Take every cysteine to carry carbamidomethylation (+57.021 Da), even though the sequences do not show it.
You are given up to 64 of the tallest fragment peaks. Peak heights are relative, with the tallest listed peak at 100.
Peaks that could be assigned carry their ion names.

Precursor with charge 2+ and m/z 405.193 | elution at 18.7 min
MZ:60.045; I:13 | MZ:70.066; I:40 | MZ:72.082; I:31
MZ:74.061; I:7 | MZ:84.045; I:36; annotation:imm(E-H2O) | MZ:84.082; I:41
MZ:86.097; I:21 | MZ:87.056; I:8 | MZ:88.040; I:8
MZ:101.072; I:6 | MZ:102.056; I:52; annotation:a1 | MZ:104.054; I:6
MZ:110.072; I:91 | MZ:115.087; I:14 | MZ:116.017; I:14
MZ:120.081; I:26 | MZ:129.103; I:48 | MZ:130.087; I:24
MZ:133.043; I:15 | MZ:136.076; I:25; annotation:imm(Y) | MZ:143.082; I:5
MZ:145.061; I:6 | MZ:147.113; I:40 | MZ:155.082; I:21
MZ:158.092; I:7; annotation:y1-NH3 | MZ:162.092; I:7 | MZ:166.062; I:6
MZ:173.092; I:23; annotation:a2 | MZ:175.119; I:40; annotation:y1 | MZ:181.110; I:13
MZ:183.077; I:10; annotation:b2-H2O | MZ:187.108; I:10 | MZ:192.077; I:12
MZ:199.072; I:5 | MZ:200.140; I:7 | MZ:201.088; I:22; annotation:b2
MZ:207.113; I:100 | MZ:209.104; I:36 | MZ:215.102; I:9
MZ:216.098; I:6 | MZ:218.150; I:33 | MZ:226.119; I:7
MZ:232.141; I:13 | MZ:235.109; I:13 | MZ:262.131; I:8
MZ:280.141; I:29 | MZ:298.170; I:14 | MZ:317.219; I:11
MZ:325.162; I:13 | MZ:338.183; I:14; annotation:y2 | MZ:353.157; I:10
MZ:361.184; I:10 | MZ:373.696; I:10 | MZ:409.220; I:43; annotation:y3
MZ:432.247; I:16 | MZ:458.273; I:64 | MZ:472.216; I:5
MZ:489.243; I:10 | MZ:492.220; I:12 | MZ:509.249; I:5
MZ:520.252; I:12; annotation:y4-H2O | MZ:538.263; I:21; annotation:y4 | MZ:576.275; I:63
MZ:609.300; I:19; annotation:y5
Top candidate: EAAEAYR, probability 99%
PTMs: none | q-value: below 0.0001
Likely interfering peptide: AAHPDCEDVAK (3+, m/z 404.85): b2 143.082, y1 147.113, y2 218.150, b3 280.141, y3 317.219, y4 432.247, b5 492.220

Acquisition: In terms of species, the sample is from Mus musculus. Sample conditions: material: whole brain; genotype: wild type (Grb2 fl/fl control). The protein sample was treated with trypsin for digestion. Mass spectrometer: Q Exactive Plus. Fragmentation method: HCD.